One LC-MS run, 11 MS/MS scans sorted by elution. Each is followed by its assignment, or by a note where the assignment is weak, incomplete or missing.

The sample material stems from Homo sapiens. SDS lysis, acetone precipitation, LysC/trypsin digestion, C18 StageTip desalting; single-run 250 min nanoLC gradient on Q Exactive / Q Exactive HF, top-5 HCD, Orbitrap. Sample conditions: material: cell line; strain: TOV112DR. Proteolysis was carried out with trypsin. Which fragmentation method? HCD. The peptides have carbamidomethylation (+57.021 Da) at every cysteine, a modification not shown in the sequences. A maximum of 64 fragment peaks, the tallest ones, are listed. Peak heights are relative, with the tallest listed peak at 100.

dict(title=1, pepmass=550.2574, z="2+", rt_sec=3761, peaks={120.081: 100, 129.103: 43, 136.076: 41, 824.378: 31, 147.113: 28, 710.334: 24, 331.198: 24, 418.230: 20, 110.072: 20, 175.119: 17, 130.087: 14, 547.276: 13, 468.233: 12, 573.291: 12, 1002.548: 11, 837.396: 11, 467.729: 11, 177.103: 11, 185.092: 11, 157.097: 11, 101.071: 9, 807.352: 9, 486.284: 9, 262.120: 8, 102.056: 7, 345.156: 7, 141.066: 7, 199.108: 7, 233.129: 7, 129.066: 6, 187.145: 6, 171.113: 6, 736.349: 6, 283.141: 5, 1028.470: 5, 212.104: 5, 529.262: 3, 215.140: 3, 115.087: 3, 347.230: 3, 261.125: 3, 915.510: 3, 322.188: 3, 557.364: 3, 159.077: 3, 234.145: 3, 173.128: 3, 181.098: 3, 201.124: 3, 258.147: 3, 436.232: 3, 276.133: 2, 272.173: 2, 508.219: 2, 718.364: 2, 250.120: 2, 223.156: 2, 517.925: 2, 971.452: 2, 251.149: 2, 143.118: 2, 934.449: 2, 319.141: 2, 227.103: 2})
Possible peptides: {"AGFNYESPSK": 0.99}
Ion assignments:
y1+ +K 147.113
y2+ +S 234.145
y3+ +P 331.198
y4+ +S 418.230
y5+ +E 547.276
y6+ +Y 710.334
y7+ +N 824.378
y8+ +F 971.452
y9+ +G 1028.470
b2+ +AG 129.066
b3+ +F 276.133
y1-H2O+ 129.103
y1-NH3+ 130.087
y5-H2O+ 529.262
y7-NH3+ 807.352
a2+ 101.071
internal SP-CO 157.097
internal SP 185.092
internal FN 262.120
internal GFN 319.141
Imm-E 102.056
Imm-F 120.081
Imm-Y 136.076

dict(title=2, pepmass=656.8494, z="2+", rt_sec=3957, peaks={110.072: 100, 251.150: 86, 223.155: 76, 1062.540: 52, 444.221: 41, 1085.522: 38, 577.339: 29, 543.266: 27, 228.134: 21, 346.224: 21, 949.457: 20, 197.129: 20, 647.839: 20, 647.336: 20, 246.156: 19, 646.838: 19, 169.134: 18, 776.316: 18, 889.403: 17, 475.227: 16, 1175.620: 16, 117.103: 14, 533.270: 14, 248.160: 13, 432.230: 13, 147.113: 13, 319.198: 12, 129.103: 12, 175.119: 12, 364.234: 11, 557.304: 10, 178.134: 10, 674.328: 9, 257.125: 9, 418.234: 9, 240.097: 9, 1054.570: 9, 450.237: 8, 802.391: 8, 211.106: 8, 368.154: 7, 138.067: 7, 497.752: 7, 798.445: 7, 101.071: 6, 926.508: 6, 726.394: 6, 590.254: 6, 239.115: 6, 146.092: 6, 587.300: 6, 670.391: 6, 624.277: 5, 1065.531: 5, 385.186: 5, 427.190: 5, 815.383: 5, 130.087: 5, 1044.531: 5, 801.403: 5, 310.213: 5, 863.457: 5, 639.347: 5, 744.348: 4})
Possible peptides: {"HLLFQSHMATK": 0.99}
Ion assignments:
y1+ +K 147.113
y2+ +T 248.160
y3+ +A 319.198
y4+ +M 450.237
y5+ +H 587.300
y6+ +S 674.328
y7+ +Q 802.391
y8+ +F 949.457
y8++ 475.227
y9+ +L 1062.540
y10+ +L 1175.620
b2+ +HL 251.150
b3+ +L 364.234
b6+ +FQS 726.394
b7+ +H 863.457
b7++ 432.230
b8++ +M 497.752
b9+ +A 1065.531
b9++ 533.270
y1-H2O+ 129.103
y1-NH3+ 130.087
y9-H2O+ 1044.531
b3-H2O+ 346.224
a2+ 223.155
precursor-H2O++ 647.839
Imm-Q 101.071
Imm-H 110.072

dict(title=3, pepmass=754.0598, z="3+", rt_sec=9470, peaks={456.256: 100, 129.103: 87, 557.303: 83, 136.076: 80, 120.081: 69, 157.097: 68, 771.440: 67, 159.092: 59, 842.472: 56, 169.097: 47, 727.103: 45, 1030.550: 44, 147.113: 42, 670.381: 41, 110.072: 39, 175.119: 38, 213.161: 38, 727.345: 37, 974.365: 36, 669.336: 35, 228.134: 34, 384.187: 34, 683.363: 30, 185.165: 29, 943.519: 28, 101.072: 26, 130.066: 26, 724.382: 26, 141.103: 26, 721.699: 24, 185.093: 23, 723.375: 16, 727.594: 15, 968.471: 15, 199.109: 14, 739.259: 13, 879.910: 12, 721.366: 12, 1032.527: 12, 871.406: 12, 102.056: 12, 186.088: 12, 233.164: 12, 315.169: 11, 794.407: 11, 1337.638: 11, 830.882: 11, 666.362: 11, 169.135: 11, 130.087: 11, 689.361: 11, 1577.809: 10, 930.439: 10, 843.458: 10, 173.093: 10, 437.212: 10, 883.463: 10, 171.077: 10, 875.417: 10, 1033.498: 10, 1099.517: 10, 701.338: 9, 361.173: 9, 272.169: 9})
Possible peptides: {"GVASSPAISFGQQSTATLTPSPR": 0.99}
Ion assignments:
y1+ +R 175.119
y2+ +P 272.169
y4+ +PS 456.256
y5+ +T 557.303
y6+ +L 670.381
y7+ +T 771.440
y8+ +A 842.472
y9+ +T 943.519
y10+ +S 1030.550
y15+ 1577.809
b2+ +GV 157.097
b3+ +A 228.134
b4+ +S 315.169
b8+ 683.363
b5-H2O+ 384.187
a2+ 129.103
internal PA-CO 141.103
internal PA 169.097
internal TA 173.093
internal SP 185.093
internal GQ 186.088
internal TP 199.109
internal STAT 361.173
Imm-Q 101.072
Imm-F 120.081

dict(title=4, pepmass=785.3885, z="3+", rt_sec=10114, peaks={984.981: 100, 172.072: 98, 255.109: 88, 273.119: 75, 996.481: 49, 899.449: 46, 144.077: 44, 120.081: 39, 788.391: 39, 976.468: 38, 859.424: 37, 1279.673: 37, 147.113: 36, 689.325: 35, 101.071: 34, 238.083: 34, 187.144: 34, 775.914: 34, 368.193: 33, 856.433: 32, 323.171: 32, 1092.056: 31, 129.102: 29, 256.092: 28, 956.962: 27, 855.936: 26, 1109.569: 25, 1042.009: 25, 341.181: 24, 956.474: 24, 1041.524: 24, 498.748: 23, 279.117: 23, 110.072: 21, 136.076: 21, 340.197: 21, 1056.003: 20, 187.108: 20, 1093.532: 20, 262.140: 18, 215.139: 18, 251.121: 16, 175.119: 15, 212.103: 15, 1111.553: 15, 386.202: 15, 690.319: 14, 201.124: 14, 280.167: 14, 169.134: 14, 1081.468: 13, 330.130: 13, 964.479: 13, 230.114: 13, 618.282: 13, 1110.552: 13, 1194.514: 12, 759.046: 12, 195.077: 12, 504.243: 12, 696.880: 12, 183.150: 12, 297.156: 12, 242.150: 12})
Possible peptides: {"[Carbamyl]-QTIGNSCGTIGLIHAVANNQDK": 0.99}
Ion assignments:
y1+ +K 147.113
y2+ +D 262.140
y4+ +NQ 504.243
y5+ +N 618.282
y6+ +A 689.325
y7+ +V 788.391
y8+ +A 859.424
y9+ +H 996.481
y9++ 498.748
y10+ +I 1109.569
y12+ +GL 1279.673
y13++ +I 696.880
y15++ +GT 775.914
y16++ +C 855.936
y17++ +S 899.449
y18++ +N 956.474
y19++ +G 984.981
y20++ +I 1041.524
y21++ +T 1092.056
b1+ +[Carbamyl]-Q 172.072
b2+ +T 273.119
b3+ +I 386.202
y1-H2O+ 129.102
y19-NH3++ 976.468
b2-H2O+ 255.109
b2-NH3+ 256.092
b3-H2O+ 368.193
a1+ 144.077
internal TI-CO 187.144
internal TI 215.139
internal AVA 242.150
Imm-Q 101.071
Imm-H 110.072
y16++ iso1 856.433

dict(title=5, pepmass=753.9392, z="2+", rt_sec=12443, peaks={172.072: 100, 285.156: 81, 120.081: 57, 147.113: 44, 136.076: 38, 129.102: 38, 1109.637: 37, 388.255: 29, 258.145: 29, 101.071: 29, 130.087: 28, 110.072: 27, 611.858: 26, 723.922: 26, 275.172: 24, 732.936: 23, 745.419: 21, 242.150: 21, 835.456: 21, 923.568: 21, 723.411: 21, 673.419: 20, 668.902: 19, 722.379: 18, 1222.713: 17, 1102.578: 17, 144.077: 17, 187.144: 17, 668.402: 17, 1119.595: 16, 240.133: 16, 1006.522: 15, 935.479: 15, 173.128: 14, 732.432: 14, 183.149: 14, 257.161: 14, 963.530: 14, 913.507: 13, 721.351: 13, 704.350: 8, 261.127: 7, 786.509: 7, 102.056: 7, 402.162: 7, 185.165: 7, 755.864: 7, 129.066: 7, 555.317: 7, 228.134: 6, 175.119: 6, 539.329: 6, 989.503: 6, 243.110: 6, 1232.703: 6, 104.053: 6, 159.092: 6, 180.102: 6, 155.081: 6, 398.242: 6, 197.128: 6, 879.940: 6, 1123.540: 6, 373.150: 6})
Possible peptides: {"[Carbamyl]-QLLGEHLTAILQK": 0.99}
Ion assignments:
y1+ +K 147.113
y2+ +Q 275.172
y3+ +L 388.255
y6+ +TAI 673.419
y7+ +L 786.509
y8+ +H 923.568
y10+ +GE 1109.637
y10++ 555.317
y11+ +L 1222.713
y11++ 611.858
y12++ +L 668.402
b1+ +[Carbamyl]-Q 172.072
b2+ +L 285.156
b3+ +L 398.242
b6+ +GEH 721.351
b8+ +LT 935.479
b9+ +A 1006.522
b10+ +I 1119.595
b11+ +L 1232.703
y1-H2O+ 129.102
y1-NH3+ 130.087
y2-NH3+ 258.145
b9-NH3+ 989.503
b10-NH3+ 1102.578
a1+ 144.077
a2+ 257.161
precursor-NH3++ 745.419
internal LQ 242.150
Imm-Q 101.071
Imm-E 102.056
Imm-H 110.072
y12++ iso1 668.902

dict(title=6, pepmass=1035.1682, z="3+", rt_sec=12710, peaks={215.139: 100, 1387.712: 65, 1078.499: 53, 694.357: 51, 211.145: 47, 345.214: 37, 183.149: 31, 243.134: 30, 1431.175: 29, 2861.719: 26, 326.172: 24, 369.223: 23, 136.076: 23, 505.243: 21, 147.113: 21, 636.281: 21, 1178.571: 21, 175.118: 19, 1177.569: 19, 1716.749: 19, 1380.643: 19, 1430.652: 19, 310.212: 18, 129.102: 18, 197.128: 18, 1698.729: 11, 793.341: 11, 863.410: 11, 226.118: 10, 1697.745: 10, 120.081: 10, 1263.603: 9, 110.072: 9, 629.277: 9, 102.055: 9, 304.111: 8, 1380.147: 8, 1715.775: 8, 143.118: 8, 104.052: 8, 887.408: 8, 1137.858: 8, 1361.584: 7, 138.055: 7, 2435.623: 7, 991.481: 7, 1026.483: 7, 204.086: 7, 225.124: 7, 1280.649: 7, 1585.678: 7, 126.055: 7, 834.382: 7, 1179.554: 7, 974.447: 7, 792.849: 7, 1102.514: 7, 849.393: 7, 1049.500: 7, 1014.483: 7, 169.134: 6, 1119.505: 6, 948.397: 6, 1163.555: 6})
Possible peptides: {"EITSDTMEQSIHETIPLVSQNIMCPTK with an M+1 precursor": 0.60, "EITSDTMEQ[Deamidated]SIHETIPLVSQNIMCPTK": 0.30}
Ion assignments (top candidate):
y1+ +K 147.113
y3+ +PT 345.214
y4+ +C 505.243
y5+ +M 636.281
y7+ +NI 863.410
y9+ +SQ 1078.499
y10+ +V 1177.569
y12+ +PL 1387.712
y12++ 694.357
y24++ 1380.147
b2+ +EI 243.134
b15+ 1715.775
y1-H2O+ 129.102
y8-NH3+ 974.447
b2-H2O+ 225.124
b3-H2O+ 326.172
b6-H2O+ 629.277
b14-NH3+ 1585.678
b14-H2O++ 792.849
b14-NH3++ 793.341
b15-H2O++ 849.393
a1+ 102.055
a2+ 215.139
internal IP-CO 183.149
internal IP 211.145
internal TSD 304.111
internal PLV 310.212
Imm-M 104.052
Imm-H 110.072
y10+ iso1 1178.571
y24++ iso1 1380.643

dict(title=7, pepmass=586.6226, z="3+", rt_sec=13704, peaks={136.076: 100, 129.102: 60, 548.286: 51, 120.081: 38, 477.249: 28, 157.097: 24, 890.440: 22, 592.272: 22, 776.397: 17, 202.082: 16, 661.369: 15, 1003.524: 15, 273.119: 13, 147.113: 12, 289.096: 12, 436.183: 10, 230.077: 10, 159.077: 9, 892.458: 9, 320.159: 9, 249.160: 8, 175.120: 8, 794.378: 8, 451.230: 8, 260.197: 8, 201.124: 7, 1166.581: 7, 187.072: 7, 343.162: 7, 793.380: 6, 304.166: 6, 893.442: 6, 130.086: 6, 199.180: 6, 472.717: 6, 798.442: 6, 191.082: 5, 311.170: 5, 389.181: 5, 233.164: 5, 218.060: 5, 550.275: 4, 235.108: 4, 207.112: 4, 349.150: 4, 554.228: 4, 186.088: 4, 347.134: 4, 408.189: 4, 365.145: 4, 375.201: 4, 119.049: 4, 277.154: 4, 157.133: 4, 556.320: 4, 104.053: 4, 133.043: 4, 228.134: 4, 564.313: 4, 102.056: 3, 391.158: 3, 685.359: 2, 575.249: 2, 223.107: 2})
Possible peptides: {"[Carbamyl]-LYSNAYLNDLAGCIK": 0.99}
Ion assignments:
y1+ +K 147.113
y2+ +I 260.197
y4+ +GC 477.249
y5+ +A 548.286
y6+ +L 661.369
y7+ +D 776.397
y8+ +N 890.440
y9+ +L 1003.524
y10+ +Y 1166.581
y12+++ +NA 451.230
b1+ +[Carbamyl]-L 157.097
b2+ +Y 320.159
b5+ +SNA 592.272
y1-NH3+ 130.086
b3-H2O+ 389.181
b5-NH3+ 575.249
a1+ 129.102
internal NA 186.088
internal SN 202.082
internal AY-CO 207.112
internal GC 218.060
internal LN 228.134
internal ND 230.077
internal AY 235.108
internal YL-CO 249.160
internal SNA 273.119
internal YL 277.154
internal AGC 289.096
internal LND 343.162
internal YSN-H2O 347.134
internal NAY 349.150
internal YSN 365.145
internal YSNA 436.183
Imm-C(cam) 133.043
Imm-Y 136.076

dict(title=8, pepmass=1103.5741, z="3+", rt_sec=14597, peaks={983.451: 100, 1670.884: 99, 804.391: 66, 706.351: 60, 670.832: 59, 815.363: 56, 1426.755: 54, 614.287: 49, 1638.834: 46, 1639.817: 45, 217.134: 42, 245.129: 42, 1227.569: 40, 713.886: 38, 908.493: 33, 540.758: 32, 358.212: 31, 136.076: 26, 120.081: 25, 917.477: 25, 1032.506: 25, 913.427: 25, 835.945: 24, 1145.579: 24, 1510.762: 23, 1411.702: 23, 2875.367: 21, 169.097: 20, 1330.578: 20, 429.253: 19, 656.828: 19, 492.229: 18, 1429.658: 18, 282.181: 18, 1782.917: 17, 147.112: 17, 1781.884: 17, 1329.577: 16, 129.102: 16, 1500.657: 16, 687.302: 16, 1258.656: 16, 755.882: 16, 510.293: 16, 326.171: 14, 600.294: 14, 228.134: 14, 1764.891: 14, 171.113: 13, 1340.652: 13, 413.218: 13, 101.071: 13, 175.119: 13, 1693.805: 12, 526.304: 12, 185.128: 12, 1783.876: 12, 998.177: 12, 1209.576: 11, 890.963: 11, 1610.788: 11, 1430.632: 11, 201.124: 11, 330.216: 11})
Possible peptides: {"RTGGAEDGAPAPFIAVQPFPALLDLPMGSDAVK": 0.98}
Ion assignments:
y1+ +K 147.112
y8+ 804.391
y9+ +L 917.477
y10+ +D 1032.506
y11+ +L 1145.579
y12+ +L 1258.656
y14+ +PA 1426.755
y14++ 713.886
y16+ +PF 1670.884
y16++ 835.945
b7+ 687.302
b9+ +GA 815.363
b11+ +PA 983.451
b11++ 492.229
b12++ +P 540.758
b13+ +F 1227.569
b13++ 614.287
b14+ +I 1340.652
b14++ 670.832
b15+ +A 1411.702
b15++ 706.351
b16+ +V 1510.762
b16++ 755.882
b17+ +Q 1638.834
y1-H2O+ 129.102
y17-NH3+ 1781.884
y17-H2O++ 890.963
b13-H2O+ 1209.576
internal AP 169.097
internal AV 171.113
internal IA 185.128
internal PF-CO 217.134
internal VQ 228.134
internal PF 245.129
internal PAL 282.181
internal DLP 326.171
internal PFI 358.212
internal PAPF 413.218
internal PALLD 510.293
internal PAPFI 526.304
Imm-Q 101.071
Imm-F 120.081

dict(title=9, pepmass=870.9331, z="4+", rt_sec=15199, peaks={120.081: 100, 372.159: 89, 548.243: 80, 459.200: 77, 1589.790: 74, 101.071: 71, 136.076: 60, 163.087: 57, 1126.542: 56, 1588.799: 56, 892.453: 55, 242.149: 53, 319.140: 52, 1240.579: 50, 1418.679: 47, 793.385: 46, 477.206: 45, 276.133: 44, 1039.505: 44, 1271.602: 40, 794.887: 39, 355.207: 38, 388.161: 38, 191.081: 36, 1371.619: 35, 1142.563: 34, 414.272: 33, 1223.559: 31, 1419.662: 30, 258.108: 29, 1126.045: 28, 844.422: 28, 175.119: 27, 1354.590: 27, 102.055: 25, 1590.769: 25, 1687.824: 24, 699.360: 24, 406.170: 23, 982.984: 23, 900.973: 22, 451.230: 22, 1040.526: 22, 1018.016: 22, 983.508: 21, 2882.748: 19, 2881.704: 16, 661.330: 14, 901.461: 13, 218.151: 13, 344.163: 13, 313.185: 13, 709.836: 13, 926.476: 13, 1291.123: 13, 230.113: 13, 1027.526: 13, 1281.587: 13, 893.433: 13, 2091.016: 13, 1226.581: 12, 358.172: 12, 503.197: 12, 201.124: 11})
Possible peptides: {"[Carbamyl]-FQSAAIGALQEASEAYLVGLFEDTNLCAIHAK": 0.99}
Ion assignments:
y2+ +AK 218.151
y3+ +H 355.207
y6+ +CAI 699.360
y8+ +NL 926.476
y9+ +T 1027.526
y10+ +D 1142.563
y11+ +E 1271.602
y12+ +F 1418.679
y12++ 709.836
y14+ +GL 1588.799
y14++ 794.887
y15+ +V 1687.824
y15++ 844.422
y16++ +L 900.973
y18++ +AY 1018.016
y20++ +SE 1126.045
b1+ +[Carbamyl]-F 191.081
b2+ +Q 319.140
b3+ +S 406.170
b4+ +A 477.206
b5+ +A 548.243
b6+ +I 661.330
y2-NH3+ 201.124
y16-NH3++ 892.453
y23-NH3++ 1281.587
b3-H2O+ 388.161
b4-H2O+ 459.200
a1+ 163.087
internal SAA 230.113
internal LQ 242.149
internal QE 258.108
internal ALQ 313.185
internal QSAA 358.172
Imm-Q 101.071
Imm-E 102.055
Imm-F 120.081
Imm-Y 136.076
y20++ iso1 1126.542
y14+ iso1 1589.790

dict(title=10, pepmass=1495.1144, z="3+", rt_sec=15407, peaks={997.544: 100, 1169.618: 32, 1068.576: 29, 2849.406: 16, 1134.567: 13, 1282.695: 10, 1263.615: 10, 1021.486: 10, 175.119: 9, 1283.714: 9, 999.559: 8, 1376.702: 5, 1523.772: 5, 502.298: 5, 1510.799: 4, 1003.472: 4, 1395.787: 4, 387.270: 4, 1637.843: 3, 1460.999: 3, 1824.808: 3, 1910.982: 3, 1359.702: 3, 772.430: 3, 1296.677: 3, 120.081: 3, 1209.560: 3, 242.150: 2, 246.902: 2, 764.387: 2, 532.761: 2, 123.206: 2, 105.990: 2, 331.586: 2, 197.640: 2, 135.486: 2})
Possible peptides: {"EQPYYLNLIELFLQSSYQTEIGQTLDLLTAPQGNVDLVR with an M+1 precursor": 0.90}
Ion assignments:
y1+ +R 175.119
y3+ +LV 387.270
y4+ +D 502.298
y7+ +GNV 772.430
y9+ +PQ 997.544
y10+ +A 1068.576
y11+ +T 1169.618
y12+ +L 1282.695
y13+ +L 1395.787
y14+ +D 1510.799
y25++ 1359.702
b8+ 1021.486
b9+ +I 1134.567
b10+ +E 1263.615
b11+ +L 1376.702
b12+ +F 1523.772
b8-H2O+ 1003.472
internal LQ 242.150
Imm-F 120.081

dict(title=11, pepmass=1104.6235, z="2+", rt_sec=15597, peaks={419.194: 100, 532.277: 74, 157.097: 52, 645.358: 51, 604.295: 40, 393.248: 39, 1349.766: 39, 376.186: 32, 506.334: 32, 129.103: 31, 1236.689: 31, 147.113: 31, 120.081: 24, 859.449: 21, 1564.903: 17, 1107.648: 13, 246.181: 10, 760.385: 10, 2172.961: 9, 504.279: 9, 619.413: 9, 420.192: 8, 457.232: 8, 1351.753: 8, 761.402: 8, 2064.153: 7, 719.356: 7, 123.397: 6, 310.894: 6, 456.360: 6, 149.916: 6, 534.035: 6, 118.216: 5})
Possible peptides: {"[Carbamyl]-LFDLLDVLEFNQVIIFVK": 0.99}
Ion assignments:
y1+ +K 147.113
y2+ +V 246.181
y3+ +F 393.248
y4+ +I 506.334
y5+ +I 619.413
y9+ 1107.648
y10+ +E 1236.689
y11+ +L 1349.766
b1+ +[Carbamyl]-L 157.097
b3+ +FD 419.194
b4+ +L 532.277
b5+ +L 645.358
b6+ +D 760.385
b7+ +V 859.449
a1+ 129.103
a4+ 504.279
internal FDL 376.186
Imm-F 120.081